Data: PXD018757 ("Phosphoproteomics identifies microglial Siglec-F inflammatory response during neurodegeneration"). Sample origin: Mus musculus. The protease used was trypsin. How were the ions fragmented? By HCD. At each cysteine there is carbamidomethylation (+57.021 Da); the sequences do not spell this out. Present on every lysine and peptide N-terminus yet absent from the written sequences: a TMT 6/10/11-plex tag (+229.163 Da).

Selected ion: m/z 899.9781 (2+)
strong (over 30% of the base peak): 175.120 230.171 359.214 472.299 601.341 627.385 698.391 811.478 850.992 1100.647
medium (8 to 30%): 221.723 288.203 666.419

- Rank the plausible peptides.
  #1 ELEPLPPS(ph)PLELR 0.90

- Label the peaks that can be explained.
  175.120 y1, 230.171 intact tag, 288.203 y2, 359.214 b1, 472.299 b2, 601.341 b3, 627.385 y5, 698.391 b4, 811.478 b5, 850.992 parent-98^2, 1100.647 y10-98

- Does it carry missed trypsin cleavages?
  None present.

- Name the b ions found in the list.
  b1, b2, b3, b4 and b5.

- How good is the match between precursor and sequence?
  Theoretical m/z 899.9813; mass error -3.6 ppm.

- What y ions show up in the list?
  y1, y2 and y5.